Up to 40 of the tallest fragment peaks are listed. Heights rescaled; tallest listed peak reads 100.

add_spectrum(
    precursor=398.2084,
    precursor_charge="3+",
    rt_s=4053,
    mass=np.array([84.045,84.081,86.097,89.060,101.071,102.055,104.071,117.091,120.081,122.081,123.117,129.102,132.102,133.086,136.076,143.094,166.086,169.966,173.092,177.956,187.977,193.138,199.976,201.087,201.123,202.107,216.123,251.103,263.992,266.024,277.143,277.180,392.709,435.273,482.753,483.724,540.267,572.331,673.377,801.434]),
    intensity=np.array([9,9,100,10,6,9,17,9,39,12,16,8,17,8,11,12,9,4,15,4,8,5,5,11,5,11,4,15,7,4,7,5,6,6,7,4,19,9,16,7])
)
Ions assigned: 132.102: y1 +L | 435.273: y3 +FR | 572.331: y4 +H | 673.377: y5 +T | 801.434: y6 +Q | 482.753: y7²⁺ +Y | 540.267: y8²⁺ +D | 392.709: y6-NH3²⁺ | 201.123: a2 | 84.045: Q-NH3 immonium | 86.097: L/I immonium | 101.071: Q immonium | 120.081: F immonium | 136.076: Y immonium
Assignment: IDYQTHFRL
Confidence: confident
Modifications: none
Error: -0.2 ppm
Share of listed intensity explained: 53%
Cleavages seen: 7 of 8
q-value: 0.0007
From protein: Transmembrane emp24 domain-containing protein 7 (TMED7, Q9Y3B3)
Position in protein: 162-170
Measured neutral mass: 1191.603 Da

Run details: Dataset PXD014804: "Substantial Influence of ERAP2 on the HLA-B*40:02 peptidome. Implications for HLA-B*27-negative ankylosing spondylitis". This sample is of Homo sapiens origin. Digestion: none; peptides measured without protease treatment. Tandem mass spectra were obtained on Q Exactive by means of HCD fragmentation.